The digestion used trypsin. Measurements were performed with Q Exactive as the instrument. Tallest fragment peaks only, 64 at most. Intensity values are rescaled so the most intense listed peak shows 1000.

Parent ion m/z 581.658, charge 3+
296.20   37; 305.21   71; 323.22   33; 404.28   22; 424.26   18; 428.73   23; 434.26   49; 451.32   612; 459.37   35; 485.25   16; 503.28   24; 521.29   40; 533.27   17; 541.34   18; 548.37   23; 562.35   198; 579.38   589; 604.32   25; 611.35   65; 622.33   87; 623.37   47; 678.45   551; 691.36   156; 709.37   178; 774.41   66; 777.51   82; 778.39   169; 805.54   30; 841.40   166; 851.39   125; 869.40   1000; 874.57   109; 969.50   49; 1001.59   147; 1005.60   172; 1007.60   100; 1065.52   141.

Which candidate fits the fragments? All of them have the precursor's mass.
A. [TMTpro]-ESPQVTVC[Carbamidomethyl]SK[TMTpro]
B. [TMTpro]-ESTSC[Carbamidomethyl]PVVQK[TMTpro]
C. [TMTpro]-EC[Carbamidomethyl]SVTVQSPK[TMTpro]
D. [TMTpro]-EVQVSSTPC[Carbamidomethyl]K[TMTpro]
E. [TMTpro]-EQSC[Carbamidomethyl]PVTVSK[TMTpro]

[TMTpro]-ESTSC[Carbamidomethyl]PVVQK[TMTpro] (B). Matched ions (b and y): 3 for A, 11 for B, 3 for C, 3 for D and 2 for E.

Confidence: 0.99
Labelled peaks: 296.20 is int. PVV, 305.21 is tag ion, 424.26 is int. PVVQ, 434.26 is b_1, 451.32 is y_1, 503.28 is b_2-H2O, 521.29 is b_2, 562.35 is y_2-NH3, 579.38 is y_2, 604.32 is b_3-H2O, 622.33 is b_3, 678.45 is y_3, 691.36 is b_4-H2O, 709.37 is b_4, 777.51 is y_4, 841.40 is a_5, 851.39 is b_5-H2O, 869.40 is b_5, 874.57 is y_5, 1065.52 is b_7